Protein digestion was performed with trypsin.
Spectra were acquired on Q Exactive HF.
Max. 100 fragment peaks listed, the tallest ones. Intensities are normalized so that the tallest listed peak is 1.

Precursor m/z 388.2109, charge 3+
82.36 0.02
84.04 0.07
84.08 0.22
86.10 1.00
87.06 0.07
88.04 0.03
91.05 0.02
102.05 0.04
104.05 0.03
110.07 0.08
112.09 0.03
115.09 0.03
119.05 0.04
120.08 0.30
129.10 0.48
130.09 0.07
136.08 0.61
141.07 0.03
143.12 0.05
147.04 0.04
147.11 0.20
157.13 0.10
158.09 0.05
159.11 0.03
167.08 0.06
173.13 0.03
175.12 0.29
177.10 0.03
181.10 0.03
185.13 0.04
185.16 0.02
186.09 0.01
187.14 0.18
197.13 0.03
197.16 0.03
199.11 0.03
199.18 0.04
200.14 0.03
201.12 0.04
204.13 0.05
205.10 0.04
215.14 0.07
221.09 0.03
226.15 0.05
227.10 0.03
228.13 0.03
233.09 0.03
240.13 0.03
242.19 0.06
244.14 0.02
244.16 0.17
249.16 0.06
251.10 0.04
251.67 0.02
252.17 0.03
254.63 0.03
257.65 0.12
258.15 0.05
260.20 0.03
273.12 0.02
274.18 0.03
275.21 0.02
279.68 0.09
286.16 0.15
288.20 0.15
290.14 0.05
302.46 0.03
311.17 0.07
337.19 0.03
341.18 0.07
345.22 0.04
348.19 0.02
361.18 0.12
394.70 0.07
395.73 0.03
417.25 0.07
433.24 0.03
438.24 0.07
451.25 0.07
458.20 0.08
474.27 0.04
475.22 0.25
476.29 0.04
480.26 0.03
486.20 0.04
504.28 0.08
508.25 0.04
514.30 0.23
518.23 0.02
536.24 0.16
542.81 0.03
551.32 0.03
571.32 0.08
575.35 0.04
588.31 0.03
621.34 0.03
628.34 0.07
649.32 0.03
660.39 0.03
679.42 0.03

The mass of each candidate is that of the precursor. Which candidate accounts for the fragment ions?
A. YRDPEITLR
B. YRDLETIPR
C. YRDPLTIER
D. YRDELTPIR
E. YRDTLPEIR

The answer is E.

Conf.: secure, 98%
Peak identities: [(86.10, "L/I immonium"), (136.08, "Y immonium"), (175.12, "y1"), (514.30, "y4"), (536.24, "b4"), (288.20, "y2"), (257.65, "y4 2+"), (417.25, "y3"), (84.04, "E-H2O immonium"), (158.09, "y1-NH3"), (508.25, "a4"), (102.05, "E immonium"), (621.34, "a5"), (88.04, "D immonium"), (112.09, "R-NH3 immonium"), (649.32, "b5"), (518.23, "b4-H2O")]